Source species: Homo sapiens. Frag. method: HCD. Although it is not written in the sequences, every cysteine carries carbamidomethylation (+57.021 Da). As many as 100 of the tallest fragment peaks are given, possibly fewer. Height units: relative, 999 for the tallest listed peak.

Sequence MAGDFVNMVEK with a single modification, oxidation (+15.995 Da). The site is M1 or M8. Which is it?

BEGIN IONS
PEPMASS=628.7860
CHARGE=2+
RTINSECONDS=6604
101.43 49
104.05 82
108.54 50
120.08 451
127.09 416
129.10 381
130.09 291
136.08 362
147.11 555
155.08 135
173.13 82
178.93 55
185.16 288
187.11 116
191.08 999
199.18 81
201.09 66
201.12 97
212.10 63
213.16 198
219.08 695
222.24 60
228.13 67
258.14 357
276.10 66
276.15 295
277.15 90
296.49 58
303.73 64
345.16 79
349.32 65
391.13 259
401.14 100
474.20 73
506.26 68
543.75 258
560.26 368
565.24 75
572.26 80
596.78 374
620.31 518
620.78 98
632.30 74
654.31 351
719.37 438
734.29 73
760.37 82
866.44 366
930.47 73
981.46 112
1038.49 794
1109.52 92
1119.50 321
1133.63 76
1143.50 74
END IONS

The assignment to M1 agrees with b(2) at 219.08, y(5) at 620.31 and y(9) at 1038.49, while the assignment to M8 does not. The modified site is M1, giving M[Oxidation]AGDFVNMVEK.

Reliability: 99%
Ions assigned: 104.05 immonium M, 120.08 immonium F, 129.10 y(1)-H2O, 130.09 y(1)-NH3, 147.11 y(1), 155.08 b(2)-CH4SO, 191.08 a(2), 212.10 b(3)-CH4SO, 219.08 b(2), 258.14 y(2)-H2O, 276.10 b(3), 276.15 y(2), 345.16 internal VNM, 391.13 b(4), 474.20 b(5)-CH4SO, 506.26 y(4), 596.78 p-CH4SO^2+, 620.31 y(5), 719.37 y(6), 734.29 b(7)-NH3, 866.44 y(7), 981.46 y(8), 1038.49 y(9), 1109.52 y(10)